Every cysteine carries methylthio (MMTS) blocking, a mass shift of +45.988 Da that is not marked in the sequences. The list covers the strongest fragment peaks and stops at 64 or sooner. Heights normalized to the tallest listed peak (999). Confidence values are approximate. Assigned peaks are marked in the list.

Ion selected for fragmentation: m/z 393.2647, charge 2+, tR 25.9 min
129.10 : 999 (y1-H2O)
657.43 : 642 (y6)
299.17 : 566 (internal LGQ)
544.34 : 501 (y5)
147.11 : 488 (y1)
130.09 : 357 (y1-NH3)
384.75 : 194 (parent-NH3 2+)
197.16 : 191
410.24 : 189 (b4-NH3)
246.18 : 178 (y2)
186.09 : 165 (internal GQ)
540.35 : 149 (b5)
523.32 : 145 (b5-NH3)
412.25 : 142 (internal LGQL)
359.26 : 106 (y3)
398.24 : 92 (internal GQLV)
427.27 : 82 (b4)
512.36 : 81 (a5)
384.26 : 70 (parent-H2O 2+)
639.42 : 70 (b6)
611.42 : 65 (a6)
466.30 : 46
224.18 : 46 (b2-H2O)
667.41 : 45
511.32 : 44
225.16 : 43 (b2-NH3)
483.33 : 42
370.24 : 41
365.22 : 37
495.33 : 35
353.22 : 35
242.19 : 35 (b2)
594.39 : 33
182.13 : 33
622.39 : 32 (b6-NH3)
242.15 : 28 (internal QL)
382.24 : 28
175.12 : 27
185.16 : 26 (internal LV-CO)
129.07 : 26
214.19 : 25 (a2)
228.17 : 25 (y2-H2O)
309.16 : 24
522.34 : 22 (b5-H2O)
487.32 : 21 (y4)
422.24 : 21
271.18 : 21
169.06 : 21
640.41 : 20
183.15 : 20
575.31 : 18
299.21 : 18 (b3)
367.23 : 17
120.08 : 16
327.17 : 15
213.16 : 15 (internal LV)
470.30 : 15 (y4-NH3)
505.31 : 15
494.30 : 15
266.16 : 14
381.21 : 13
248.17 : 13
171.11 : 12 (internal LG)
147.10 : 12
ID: KLGQLVK
Conf.: fairly confident
PTMs: none; Monoisotopic mass: 784.5171 Da; Error: -2.8 ppm; Explained intensity: 86%; Bonds covered: 6 of 6; Neutral mass: 784.515 Da; Order not shown by the fragments: none

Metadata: The sample was prepared from Marchantia polymorpha. Protease used: trypsin. The mass spectrometer used was Orbitrap Exploris 480, with HCD as the fragmentation method.